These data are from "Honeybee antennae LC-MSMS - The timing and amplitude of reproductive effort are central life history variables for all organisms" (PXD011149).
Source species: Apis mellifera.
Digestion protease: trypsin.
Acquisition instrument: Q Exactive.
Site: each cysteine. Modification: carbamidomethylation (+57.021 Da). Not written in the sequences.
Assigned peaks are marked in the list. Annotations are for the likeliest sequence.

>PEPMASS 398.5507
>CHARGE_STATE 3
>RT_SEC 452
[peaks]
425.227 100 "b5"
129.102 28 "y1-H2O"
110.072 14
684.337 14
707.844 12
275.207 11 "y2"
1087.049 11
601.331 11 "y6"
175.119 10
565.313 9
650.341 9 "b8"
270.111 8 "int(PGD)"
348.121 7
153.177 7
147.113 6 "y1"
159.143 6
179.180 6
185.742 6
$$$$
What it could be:
  RGPGGPAGPGDKK 90%
Modifications: none
Chemical formula: C50H84N18O16
Error: -0.8 ppm
Matched intensity: 63%
Backbone bonds with an ion: 5 of 12
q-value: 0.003
From protein: 40S ribosomal protein S10 (409552, A0A7M7RBF6)
Residues the ladder does not order: R1-G5, P6-A7, P9-D11